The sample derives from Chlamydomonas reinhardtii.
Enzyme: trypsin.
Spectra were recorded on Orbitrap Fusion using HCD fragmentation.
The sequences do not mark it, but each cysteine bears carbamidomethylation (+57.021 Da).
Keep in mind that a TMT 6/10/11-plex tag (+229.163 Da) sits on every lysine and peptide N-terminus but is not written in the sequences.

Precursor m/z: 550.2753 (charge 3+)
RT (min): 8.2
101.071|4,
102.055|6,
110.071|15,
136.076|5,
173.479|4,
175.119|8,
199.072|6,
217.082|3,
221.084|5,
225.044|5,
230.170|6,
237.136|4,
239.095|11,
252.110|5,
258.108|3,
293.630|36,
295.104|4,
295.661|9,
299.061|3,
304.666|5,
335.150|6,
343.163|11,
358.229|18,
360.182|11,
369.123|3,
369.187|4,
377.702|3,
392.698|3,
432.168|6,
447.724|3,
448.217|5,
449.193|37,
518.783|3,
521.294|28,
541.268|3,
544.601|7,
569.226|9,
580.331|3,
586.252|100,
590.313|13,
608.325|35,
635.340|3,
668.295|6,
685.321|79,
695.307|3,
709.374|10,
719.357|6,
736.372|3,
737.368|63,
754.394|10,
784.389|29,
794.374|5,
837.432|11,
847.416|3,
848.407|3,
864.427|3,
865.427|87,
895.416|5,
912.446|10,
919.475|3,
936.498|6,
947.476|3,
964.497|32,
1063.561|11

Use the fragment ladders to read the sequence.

Precursor m/z 550.2753, charge 3+, neutral mass 1647.804 Da.

Reading the y ions from the C-terminus, with water plus a proton (19.018) as the start:
y1 175.119: +156.101 = R
y2 335.150: +160.031 = C(+57.02)
y3 449.193: +114.043 = N
y4 586.252: +137.059 = H
y5 685.321: +99.069 = V
y6 784.389: +99.068 = V
y7 912.446: +128.057 = Q
The whole peptide (MH+) lies 736.37 above the last y ion, matching a gap (residues unknown)

Start at 1.007 (a proton) and follow the b series from the N-terminus:
b1 358.229: +357.222 = Q with the terminal +229.16
b2 521.294: +163.065 = Y
b3 608.325: +87.031 = S
b4 737.368: +129.043 = E
b5 865.427: +128.059 = Q
b6 964.497: +99.070 = V
b7 1063.561: +99.064 = V

The spectrum matches QYSEQVVHNCR, whose calculated mass is 1647.799 Da.

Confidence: confident
Labelled peaks: y1+ at 175.119; y2+ at 335.150; y3+ at 449.193; y4+ at 586.252; y4++ at 293.630; y5+ at 685.321; y5++ at 343.163; y6+ at 784.389; y6++ at 392.698; y7+ at 912.446; b1+ at 358.229; b2+ at 521.294; b3+ at 608.325; b4+ at 737.368; b5+ at 865.427; b6+ at 964.497; b7+ at 1063.561; y3-NH3+ at 432.168; y4-NH3+ at 569.226; y5-NH3+ at 668.295; y7-NH3+ at 895.416; y7-NH3++ at 448.217; b3-H2O+ at 590.313; b4-H2O+ at 719.357; b5-H2O+ at 847.416; b5-NH3+ at 848.407; b6-NH3+ at 947.476; a3+ at 580.331; a4+ at 709.374; a5+ at 837.432; a6+ at 936.498; p-NH3+++ at 544.601; internal-SE-H2O at 199.072; internal-SE at 217.082; internal-VH at 237.136; internal-HN at 252.110; internal-EQ at 258.108; immonium Q at 101.071; immonium E at 102.055; immonium H at 110.071; immonium Y at 136.076; whole tag at 230.170